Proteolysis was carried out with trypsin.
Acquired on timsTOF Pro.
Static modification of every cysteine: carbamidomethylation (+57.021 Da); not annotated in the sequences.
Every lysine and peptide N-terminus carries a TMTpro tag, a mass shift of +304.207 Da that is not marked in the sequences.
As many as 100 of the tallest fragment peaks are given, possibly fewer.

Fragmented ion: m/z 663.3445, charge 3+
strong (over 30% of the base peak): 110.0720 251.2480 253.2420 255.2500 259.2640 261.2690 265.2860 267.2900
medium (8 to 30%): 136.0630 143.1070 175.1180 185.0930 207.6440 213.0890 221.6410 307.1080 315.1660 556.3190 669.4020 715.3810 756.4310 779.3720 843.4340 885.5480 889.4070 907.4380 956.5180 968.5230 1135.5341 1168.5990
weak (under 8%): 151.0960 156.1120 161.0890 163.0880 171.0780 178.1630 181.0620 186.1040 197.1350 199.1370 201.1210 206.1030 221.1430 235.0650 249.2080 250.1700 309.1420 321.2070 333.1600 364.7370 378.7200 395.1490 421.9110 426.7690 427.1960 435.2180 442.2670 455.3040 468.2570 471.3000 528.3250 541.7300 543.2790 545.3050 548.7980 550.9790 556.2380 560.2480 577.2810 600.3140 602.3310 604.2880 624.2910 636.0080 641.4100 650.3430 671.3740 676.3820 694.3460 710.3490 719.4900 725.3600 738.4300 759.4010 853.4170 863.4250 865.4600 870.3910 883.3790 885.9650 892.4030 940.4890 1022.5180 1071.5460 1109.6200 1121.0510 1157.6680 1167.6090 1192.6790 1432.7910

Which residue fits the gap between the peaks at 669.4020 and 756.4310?
For a gap of 87.0290, the match is serine (S), with residue mass 87.0320.

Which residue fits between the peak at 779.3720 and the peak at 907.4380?
A difference of 128.0660 is observed; it matches glutamine (Q), residue mass 128.0586.

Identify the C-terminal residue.
Residue: arginine (R).

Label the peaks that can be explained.
m/z 110.0720: imm H
m/z 843.4340: y7-64
m/z 968.5230: b7
m/z 556.3190: b3
m/z 756.4310: b5
m/z 175.1180: y1
m/z 907.4380: y7
m/z 669.4020: b4
m/z 315.1660: internal-GGLS
m/z 956.5180: y8-64
m/z 1168.5990: y10-64
m/z 1135.5341: y9
m/z 221.6410: b1(2+)
m/z 889.4070: y7-18
m/z 779.3720: y6
m/z 1071.5460: y9-64
m/z 641.4100: a4
m/z 545.3050: y4
m/z 442.2670: b1
m/z 378.7200: b5(2+)
m/z 738.4300: b5-18
m/z 471.3000: a2
m/z 528.3250: a3

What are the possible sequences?
HGGLSPDLQSM(ox)EQIR
Probability correct: 99%

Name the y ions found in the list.
y1, y4, y6, y7 and y9.

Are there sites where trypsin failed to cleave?
There are none.